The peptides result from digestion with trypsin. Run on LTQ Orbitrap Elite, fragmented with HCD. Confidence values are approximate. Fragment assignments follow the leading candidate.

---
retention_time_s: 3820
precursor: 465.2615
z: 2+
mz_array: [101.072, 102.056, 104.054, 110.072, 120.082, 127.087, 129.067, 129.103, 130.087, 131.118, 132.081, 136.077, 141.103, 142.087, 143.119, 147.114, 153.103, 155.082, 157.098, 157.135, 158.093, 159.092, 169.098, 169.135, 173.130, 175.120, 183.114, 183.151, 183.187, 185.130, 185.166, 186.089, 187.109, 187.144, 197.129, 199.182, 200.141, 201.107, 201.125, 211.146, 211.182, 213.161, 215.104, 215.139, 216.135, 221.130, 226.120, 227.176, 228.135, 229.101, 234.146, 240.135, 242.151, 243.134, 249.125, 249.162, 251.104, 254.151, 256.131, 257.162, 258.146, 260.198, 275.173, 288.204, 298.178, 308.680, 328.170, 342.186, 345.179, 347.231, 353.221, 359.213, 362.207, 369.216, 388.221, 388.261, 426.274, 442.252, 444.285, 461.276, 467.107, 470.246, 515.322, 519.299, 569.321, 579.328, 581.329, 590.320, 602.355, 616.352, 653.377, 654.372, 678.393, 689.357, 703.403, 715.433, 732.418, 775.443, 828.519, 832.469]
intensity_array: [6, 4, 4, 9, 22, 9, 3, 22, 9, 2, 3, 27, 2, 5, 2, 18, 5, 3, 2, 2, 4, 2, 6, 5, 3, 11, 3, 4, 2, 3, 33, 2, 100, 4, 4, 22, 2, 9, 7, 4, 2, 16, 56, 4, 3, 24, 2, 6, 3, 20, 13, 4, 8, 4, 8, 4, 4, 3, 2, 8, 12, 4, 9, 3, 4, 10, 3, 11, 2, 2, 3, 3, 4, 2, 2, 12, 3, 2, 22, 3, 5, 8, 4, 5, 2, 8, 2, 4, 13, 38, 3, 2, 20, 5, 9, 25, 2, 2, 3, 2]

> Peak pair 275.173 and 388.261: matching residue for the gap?
A difference of 113.088 is observed; it matches leucine or isoleucine (L/I), residue mass 113.084.

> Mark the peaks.
147.114	y1
275.173	y2
388.261	y3
519.299	y4
616.352	y5
308.680	y5^2
215.104	b2
129.103	y1-H2O
130.087	y1-NH3
257.162	y2-H2O
258.146	y2-NH3
187.109	a2
328.170	VPM internal
342.186	PML internal
470.246	PMLQ internal
101.072	immonium Q
104.054	immonium M

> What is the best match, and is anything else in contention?
DVVPMLQK [0.99]